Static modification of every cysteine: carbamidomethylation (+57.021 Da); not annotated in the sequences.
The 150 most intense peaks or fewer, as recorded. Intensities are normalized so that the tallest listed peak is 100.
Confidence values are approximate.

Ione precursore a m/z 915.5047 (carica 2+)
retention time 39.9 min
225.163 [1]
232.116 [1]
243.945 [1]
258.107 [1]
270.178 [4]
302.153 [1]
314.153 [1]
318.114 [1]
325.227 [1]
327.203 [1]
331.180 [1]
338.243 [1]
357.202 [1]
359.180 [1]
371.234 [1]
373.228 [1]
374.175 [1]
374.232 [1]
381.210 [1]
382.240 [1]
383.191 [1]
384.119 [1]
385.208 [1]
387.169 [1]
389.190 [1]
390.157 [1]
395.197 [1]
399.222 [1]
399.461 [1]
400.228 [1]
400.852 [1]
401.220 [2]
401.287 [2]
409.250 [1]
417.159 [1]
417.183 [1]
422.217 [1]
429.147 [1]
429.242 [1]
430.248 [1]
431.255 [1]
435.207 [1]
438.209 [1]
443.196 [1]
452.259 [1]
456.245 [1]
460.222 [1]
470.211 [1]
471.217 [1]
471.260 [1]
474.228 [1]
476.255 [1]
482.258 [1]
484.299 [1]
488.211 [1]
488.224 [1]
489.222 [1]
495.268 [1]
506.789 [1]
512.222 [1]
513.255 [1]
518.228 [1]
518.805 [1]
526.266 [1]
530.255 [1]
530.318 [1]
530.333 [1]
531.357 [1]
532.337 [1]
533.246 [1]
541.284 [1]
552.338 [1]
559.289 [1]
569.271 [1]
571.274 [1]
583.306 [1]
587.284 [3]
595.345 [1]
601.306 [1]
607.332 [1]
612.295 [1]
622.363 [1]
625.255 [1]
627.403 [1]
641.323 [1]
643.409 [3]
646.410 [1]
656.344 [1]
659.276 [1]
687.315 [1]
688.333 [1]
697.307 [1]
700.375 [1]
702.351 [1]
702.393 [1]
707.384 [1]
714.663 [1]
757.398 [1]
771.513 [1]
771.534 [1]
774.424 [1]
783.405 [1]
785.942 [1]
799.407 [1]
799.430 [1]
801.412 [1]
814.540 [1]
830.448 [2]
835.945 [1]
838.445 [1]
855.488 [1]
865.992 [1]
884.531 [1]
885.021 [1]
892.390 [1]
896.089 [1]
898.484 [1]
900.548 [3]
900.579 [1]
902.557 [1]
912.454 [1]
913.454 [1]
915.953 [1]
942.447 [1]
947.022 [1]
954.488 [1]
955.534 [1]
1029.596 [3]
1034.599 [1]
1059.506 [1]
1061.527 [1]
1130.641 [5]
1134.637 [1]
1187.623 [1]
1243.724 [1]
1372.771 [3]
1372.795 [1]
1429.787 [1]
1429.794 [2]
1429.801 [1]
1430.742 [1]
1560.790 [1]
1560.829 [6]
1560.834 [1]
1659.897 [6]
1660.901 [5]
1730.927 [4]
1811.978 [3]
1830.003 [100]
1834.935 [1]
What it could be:
- VAVMGELTEEKLELLR | 0.99
Formula: C80H140N20O26S
Calculated mass: 1828.9968 Da
Backbone bonds with an ion: 13 of 15
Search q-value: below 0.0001
Protein match: Dual-specificity RNA pseudouridine synthase RluF (CCNA_00898, A0A0H3C4W2)
Organism: Caulobacter vibrioides
Measured neutral mass: 1828.995 Da
Residues the ladder does not order: L14-R16
Peak labels: 270.18 -> b3, 302.15 -> internal-AVM, 318.11 -> internal-MGE, 373.23 -> a4, 401.22 -> b4, 401.29 -> y3, 417.18 -> internal-VMGE, 506.79 -> y8-17(2+), 530.33 -> y4, 559.29 -> a6, 569.27 -> b6-18, 587.28 -> b6, 622.36 -> y10(2+), 643.41 -> y5, 700.38 -> b7, 771.51 -> y6, 783.41 -> b8-18, 801.41 -> b8, 830.45 -> y14(2+), 900.55 -> y7, 912.45 -> b9-18, 913.45 -> b9-18 M+1, 1029.60 -> y8, 1059.51 -> b10, 1130.64 -> y9, 1243.72 -> y10, 1372.77 -> y11, 1429.79 -> y12, 1560.83 -> y13, 1659.90 -> y14, 1660.90 -> y14 M+1, 1730.93 -> y15, 1830.00 -> precursor

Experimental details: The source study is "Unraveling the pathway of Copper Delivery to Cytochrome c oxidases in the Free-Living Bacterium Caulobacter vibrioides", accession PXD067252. The sample was taken from Caulobacter vibrioides NA1000. Sample conditions: strain: NA1000; material: whole cells. Digested with trypsin. Spectra were acquired on timsTOF Pro.